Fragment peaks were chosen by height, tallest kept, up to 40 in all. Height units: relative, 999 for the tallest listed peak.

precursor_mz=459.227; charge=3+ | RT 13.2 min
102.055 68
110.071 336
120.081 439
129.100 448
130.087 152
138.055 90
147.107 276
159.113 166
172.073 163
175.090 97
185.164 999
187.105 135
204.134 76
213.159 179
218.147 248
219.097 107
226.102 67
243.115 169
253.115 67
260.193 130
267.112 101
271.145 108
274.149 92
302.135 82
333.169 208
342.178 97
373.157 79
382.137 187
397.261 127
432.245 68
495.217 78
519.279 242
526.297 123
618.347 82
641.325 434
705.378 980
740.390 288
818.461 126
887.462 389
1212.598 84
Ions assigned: 260.193: y2 +LK, 397.261: y3 +H, 526.297: y4 +E, 641.325: y5 +D, 740.390: y6 +V, 887.462: y7 +F, 271.145: b3 +VGN, 342.178: b4 +A, 130.087: y1-17, 1212.598: y11-64, 129.100: a2, 382.137: int(DEH), 495.217: int(DEHL), 102.055: E immonium, 110.071: H immonium, 120.081: F immonium
Match: VGNAM(ox)FVDEHLK, 0.99
Elemental formula: C60H94N16O19S; Theoretical neutral mass: 1374.6602 Da; Matched intensity: 42%; Cleavages seen: 8 of 11; Order not shown by the fragments: V1-N3, L11-K12

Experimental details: The peptides come from proteins digested with trypsin.